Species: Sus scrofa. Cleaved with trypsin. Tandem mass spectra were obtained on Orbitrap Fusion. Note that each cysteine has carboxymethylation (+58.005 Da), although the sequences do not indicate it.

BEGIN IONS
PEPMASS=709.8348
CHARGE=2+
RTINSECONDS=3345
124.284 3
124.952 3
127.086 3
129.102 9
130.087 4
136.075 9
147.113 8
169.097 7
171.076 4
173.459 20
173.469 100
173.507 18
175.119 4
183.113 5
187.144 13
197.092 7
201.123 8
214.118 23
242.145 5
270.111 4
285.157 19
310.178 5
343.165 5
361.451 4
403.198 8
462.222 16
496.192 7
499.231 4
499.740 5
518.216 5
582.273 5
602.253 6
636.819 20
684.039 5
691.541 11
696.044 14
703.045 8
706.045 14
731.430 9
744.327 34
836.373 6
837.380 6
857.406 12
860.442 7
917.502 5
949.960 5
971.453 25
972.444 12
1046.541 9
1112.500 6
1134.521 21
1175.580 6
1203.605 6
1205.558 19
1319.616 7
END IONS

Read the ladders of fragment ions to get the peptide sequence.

The neutral mass is 1417.655 Da for the 2+ precursor at m/z 709.8348.

With water plus a proton (19.018) as the starting point, the y ladder from the C-terminus reads:
y1 147.113: +128.095 = K
y2 310.178: +163.065 = Y
y? 744.327: +434.149 = residues left unassigned
y? 857.406: +113.079 = L/I
y? 971.453: +114.047 = N
y? 1134.521: +163.068 = Y
y? 1205.558: +71.037 = A
y? 1319.616: +114.058 = N
MH+ exceeds the last y ion by 99.05, corresponding to V

The b ions, taken from the N-terminus, build up from a proton (1.007):
b2 214.118: +213.111 = a gap that could be G + R, or N + V
b3 285.157: +71.039 = A

Together the steps give VNAYNL<434.149>YK, with each open stretch written as its mass. Read L as L or I.

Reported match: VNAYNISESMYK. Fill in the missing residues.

- SESM: calculated 434.147, observed 434.149
Calculated mass 1417.655 Da; observed 1417.655 Da.

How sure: 99%
Peaks accounted for: 129.102 is y1-H2O, 130.087 is y1-NH3, 136.075 is immonium Y, 147.113 is y1, 197.092 is b2-NH3, 214.118 is b2, 285.157 is b3, 310.178 is y2, 744.327 is y6, 857.406 is y7, 971.453 is y8, 1134.521 is y9, 1205.558 is y10, 1319.616 is y11